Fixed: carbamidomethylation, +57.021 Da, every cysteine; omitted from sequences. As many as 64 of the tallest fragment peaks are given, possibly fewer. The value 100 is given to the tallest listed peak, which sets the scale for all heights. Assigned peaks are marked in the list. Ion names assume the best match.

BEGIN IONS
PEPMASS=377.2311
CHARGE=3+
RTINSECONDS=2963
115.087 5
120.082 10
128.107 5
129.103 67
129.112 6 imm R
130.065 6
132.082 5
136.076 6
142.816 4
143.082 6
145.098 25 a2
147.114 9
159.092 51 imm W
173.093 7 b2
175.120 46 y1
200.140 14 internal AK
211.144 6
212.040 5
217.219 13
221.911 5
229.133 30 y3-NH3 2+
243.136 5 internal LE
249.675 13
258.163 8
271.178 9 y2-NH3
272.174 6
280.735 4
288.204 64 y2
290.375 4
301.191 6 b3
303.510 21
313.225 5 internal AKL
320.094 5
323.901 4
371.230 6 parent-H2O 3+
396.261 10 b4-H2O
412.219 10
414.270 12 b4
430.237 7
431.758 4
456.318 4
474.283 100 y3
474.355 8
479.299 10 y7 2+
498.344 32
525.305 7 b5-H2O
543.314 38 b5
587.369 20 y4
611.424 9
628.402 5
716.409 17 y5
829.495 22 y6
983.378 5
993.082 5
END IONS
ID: TAKLEIWLR, probability 99%
Chemical formula: C53H88N14O13 | Error: +5.3 ppm | Matched intensity: 62% | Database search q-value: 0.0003 | Observed mass: 1128.671 Da | Order not shown by the fragments: T1-A2

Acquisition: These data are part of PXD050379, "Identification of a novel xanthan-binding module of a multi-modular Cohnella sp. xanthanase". This one is from Cohnella sp. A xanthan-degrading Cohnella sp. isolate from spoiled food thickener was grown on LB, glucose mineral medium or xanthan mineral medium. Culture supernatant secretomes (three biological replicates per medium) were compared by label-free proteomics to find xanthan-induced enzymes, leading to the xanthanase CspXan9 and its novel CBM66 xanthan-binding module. Experimental condition: strain: 56 VKM B-36720; genome: JAZDQE000000000; material: culture supernatant (secretome); extract: in-gel tryptic digest. Proteolysis was carried out with trypsin. Which instrument and fragmentation? Q Exactive HF and HCD.